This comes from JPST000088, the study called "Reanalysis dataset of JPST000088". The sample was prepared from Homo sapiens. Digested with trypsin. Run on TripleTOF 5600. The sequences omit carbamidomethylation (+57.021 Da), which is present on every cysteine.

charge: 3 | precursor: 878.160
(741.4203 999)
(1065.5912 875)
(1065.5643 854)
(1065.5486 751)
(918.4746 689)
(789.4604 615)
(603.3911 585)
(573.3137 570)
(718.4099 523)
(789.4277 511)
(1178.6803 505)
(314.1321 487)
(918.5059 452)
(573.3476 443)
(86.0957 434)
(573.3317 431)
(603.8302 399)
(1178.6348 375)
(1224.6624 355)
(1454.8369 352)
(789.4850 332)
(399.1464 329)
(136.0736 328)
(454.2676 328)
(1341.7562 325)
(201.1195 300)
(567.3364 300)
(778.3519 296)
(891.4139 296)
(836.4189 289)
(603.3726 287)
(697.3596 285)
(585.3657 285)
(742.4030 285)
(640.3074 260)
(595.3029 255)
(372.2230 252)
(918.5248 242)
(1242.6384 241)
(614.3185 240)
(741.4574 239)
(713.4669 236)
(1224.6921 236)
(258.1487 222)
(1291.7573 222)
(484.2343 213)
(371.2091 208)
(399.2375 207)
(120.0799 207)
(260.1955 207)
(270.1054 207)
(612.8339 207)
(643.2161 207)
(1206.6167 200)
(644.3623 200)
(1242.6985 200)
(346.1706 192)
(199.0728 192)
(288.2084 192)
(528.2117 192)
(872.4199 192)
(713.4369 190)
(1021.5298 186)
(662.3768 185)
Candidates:
* LGSLTLKPEDSTVLLFEADTITLR | 0.90
Modifications: none
Elemental formula: C118H198N28O39
Cleavages seen: 12 of 23
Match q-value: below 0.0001
Observed mass: 2631.458 Da
Stretches of unproven order: L1-S3, L4-L6, P8-T12, T20-T22, L23-R24
Peak identities: 288.2084 (y2+ +LR) | 603.3911 (y5+ +TIT) | 718.4099 (y6+ +D) | 789.4604 (y7+ +A) | 918.4746 (y8+ +E) | 1065.5643 (y9+ +F) | 1178.6348 (y10+ +L) | 1291.7573 (y11+ +L) | 258.1487 (b3+ +LGS) | 585.3657 (b6+ +LTL) | 713.4669 (b7+ +K) | 1242.6384 (b12+) | 1341.7562 (b13+ +V) | 1454.8369 (b14+ +L) | 372.2230 (y3-NH3+) | 454.2676 (b5-H2O+) | 1224.6624 (b12-H2O+) | 612.8339 (b12-H2O++) | 662.3768 (b13-H2O++) | 86.0957 (immonium L/I) | 120.0799 (immonium F)